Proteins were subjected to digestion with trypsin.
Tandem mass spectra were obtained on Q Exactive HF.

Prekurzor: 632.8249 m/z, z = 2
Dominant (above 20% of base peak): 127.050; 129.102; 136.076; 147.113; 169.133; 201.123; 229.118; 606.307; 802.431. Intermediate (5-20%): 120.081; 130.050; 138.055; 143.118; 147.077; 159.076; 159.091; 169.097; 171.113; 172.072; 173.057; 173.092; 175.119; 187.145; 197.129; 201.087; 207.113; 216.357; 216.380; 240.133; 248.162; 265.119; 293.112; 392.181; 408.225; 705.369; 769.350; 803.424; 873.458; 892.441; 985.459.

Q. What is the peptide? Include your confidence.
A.
1. VEYAPVGTAETK | 99%

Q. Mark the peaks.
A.
129.102 → y1-H2O
136.076 → immonium Y
147.113 → y1
159.076 → internal GT
169.097 → internal AP
169.133 → internal PV-CO
173.092 → internal TA
197.129 → internal PV
201.087 → internal AE
201.123 → a2
229.118 → b2
248.162 → y2
265.119 → internal EY-CO
293.112 → internal EY
392.181 → b3
606.307 → y6
705.369 → y7
802.431 → y8
873.458 → y9

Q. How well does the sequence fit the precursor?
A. We calculate m/z 632.8246, so the error is +0.4 ppm.

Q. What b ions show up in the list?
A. b2 and b3.

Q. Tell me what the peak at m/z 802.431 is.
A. The peak at m/z 802.431 comes from y8, that is, the last 8 residues (PVGTAETK), charge 1+.